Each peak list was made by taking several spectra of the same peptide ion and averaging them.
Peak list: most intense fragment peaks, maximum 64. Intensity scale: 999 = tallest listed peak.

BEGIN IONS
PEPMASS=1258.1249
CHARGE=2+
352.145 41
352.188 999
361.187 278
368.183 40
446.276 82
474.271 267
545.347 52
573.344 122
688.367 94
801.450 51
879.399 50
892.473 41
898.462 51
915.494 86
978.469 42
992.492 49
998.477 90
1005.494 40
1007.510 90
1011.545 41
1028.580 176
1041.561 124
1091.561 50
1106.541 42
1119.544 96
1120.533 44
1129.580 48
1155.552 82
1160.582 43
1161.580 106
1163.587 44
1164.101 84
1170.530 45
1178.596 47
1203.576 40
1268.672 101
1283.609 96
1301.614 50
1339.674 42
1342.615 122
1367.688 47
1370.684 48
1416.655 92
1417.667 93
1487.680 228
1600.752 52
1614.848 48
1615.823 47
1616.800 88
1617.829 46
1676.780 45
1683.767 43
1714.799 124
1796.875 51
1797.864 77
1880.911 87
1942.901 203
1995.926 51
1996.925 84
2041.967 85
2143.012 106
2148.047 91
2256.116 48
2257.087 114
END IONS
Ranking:
1. FVNLVDLNIADYMDKEDFLIQ, 99%
Chemical formula: C115H175N25O36S | Monoisotopic mass: 2514.2352 Da | Matched intensity: 52% | Backbone bonds with an ion: 15 of 20 | Species: Escherichia coli
Annotated peaks: b3 = 361.187, a4 = 446.276, b4 = 474.271, a5 = 545.347, b5 = 573.344, b6 = 688.367, b7 = 801.450, y7 = 892.473, b8-17 = 898.462, b8 = 915.494, b17^2+ = 998.477, y8 = 1007.510, b9-17 = 1011.545, b9 = 1028.580, b19-18^2+ = 1119.544, y9-18 = 1120.533, y10-18 = 1283.609, y10 = 1301.614, y11 = 1416.655, y11 iso1 = 1417.667, y12 = 1487.680, y13 = 1600.752, y14 = 1714.799, b16 = 1880.911, y16 = 1942.901, b17 = 1995.926, b17 iso1 = 1996.925, y17 = 2041.967, b18 = 2143.012, b19 = 2256.116, b19 iso1 = 2257.087

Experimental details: The sample originates from Escherichia coli. Which fragmentation method? HCD.